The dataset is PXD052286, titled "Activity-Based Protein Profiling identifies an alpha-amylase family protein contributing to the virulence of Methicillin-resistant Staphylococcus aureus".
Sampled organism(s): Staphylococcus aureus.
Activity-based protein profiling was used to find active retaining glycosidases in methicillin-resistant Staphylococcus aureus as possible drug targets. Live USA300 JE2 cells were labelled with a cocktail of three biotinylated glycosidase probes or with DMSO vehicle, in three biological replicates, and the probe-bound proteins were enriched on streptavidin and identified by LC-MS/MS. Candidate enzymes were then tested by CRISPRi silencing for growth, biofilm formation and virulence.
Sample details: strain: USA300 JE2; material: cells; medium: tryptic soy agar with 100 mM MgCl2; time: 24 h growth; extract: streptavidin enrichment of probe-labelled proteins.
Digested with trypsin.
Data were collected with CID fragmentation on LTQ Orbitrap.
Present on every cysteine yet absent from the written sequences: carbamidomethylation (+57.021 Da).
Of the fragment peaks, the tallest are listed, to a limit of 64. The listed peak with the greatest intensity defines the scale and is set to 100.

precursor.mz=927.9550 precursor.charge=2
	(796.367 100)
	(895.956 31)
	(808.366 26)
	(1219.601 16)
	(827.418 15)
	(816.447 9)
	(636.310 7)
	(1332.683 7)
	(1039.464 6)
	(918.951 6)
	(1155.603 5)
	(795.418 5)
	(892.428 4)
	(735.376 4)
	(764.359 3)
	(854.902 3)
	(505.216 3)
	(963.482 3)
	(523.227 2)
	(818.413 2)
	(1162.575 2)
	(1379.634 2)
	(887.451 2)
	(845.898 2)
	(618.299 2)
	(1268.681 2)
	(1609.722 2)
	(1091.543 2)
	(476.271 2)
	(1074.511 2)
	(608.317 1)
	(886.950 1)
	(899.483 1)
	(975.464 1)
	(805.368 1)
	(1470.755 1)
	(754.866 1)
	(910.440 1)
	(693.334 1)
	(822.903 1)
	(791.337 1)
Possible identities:
  SNPSHIGAQM[Oxidation]PGSVTEVK 99%
Mods: oxidation on M10
Formula: C77H127N23O28S
Error: +0.7 ppm
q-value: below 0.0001
Protein match: Pyruvate carboxylase (pycA, A0A0H3JRU9)
Position in protein: 1075-1092
Order not fixed by the main ion series: S1-N2, P3-S4, P11-V14, T15-E16
Fragment matches: 476.271 y4; 505.216 b5-H2O; 523.227 b5; 608.317 a6; 618.299 b6-H2O; 636.310 b6; 693.334 b7; 735.376 y14^2; 795.418 y16-CH4SO^2; 796.367 b16-H2O^2; 805.368 b16^2; 816.447 y8; 818.413 y16-H2O^2; 827.418 y16^2; 845.898 b17-H2O^2; 854.902 b17^2; 892.428 b9; 895.956 parent-CH4SO^2; 899.483 y9-CH4SO; 918.951 parent-H2O^2; 963.482 y9; 975.464 b10-CH4SO; 1039.464 b10; 1074.511 y10-NH3; 1091.543 y10; 1155.603 y12-CH4SO; 1162.575 y11; 1219.601 y12; 1268.681 y13-CH4SO; 1332.683 y13; 1379.634 b14; 1609.722 b16